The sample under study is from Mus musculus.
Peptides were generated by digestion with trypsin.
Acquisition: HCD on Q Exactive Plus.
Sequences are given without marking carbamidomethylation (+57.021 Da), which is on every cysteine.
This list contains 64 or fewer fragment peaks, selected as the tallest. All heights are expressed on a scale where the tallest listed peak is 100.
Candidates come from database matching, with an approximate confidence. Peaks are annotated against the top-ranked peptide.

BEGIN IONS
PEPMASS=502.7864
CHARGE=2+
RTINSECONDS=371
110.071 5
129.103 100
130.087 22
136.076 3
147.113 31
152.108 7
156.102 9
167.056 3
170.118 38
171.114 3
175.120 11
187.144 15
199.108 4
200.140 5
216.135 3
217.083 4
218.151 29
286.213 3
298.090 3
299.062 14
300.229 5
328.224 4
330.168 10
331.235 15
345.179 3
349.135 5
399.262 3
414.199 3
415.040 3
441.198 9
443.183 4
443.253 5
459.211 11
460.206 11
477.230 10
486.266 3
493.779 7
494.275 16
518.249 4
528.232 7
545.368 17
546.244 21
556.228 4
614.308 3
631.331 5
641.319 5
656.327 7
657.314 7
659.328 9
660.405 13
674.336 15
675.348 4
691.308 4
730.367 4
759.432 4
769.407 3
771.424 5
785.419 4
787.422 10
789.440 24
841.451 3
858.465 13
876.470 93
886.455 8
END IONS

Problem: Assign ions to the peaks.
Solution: y1 +K 147.113; y2 +A 218.151; y3 +L 331.235; y4 +K[hydroxyisobutyryl] 545.368; y6 +ED 789.440; y7 +S 876.470; b2 +KS 216.135; b3 +E 345.179; b4 +D 460.206; b5 +K[hydroxyisobutyryl] 674.336; b6 +L 787.422; b7 +A 858.465; y1-H2O 129.103; y1-NH3 130.087; y2-H2O 200.140; y6-H2O 771.424; b2-NH3 199.108; b4-NH3 443.183; b5-H2O 656.327; b5-NH3 657.314; b6-H2O 769.407; a6 759.432; precursor-H2O²⁺ 493.779; precursor-NH3²⁺ 494.275; internal SE 217.083; internal K[hydroxyisobutyryl]L-CO 300.229; internal K[hydroxyisobutyryl]L 328.224; internal DK[hydroxyisobutyryl] 330.168; internal K[hydroxyisobutyryl]LA 399.262; internal EDK[hydroxyisobutyryl]-H2O 441.198; internal DK[hydroxyisobutyryl]L 443.253; internal EDK[hydroxyisobutyryl] 459.211; internal SEDK[hydroxyisobutyryl] 546.244

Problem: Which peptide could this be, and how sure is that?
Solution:
#1 KSEDK[hydroxyisobutyryl]LAK	0.90

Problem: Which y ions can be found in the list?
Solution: y1, y2, y3, y4, y6 and y7.

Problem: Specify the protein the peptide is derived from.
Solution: COP9 signalosome complex subunit 5 (Cops5, O35864), residues 295 to 302.

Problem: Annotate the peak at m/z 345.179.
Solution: m/z 345.179: b3, the first 3 residues (KSE), charge 1+.

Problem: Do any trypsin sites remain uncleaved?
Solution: Missed sites: 1, after K1.